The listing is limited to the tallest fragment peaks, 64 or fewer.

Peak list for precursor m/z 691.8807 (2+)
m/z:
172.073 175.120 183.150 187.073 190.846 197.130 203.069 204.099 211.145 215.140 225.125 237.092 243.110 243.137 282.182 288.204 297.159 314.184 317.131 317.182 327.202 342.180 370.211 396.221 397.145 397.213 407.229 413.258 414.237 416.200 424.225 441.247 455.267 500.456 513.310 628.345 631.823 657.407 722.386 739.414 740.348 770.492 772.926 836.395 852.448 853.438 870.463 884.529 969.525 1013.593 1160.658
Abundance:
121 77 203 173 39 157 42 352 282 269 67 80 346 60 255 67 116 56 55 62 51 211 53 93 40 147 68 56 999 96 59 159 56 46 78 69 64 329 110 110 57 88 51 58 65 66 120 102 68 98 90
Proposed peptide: GNAVVINAMVPLAN (secure, 99%)
Modified residues: none; Elemental formula: C60H103N17O18S; Theoretical neutral mass: 1381.7388 Da; Matched intensity: 66%; Protein: Elongation factor G (fusA, A0A1I3YCM6); Residues: 637-650; Protein's organism: Methylocapsa palsarum; Precursor neutral mass: 1381.747 Da; Peptide ends: one end was not made by the enzyme
Fragment annotation: 204.10 (y2), 317.18 (y3), 414.24 (y4), 513.31 (y5), 172.07 (b2), 243.11 (b3), 342.18 (b4), 441.25 (b5), 739.41 (b8), 870.46 (b9), 969.53 (b10), 187.07 (y2-NH3), 397.21 (y4-NH3), 424.23 (b5-NH3), 722.39 (b8-NH3), 852.45 (b9-H2O), 853.44 (b9-NH3), 314.18 (a4), 183.15 (int(PL-CO)), 197.13 (int(VP)), 211.15 (int(PL)), 282.18 (int(PLA)), 317.13 (int(NAM)), 416.20 (int(NAMV))

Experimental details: Species in the dataset: Methylocystis rosea SV97 and Methylocapsa palsarum. The sample: strain: MG08; material: cells from filter culture. The digesting enzyme was trypsin. The measurements used Orbitrap Exploris 480 as the mass spectrometer and HCD for fragmentation.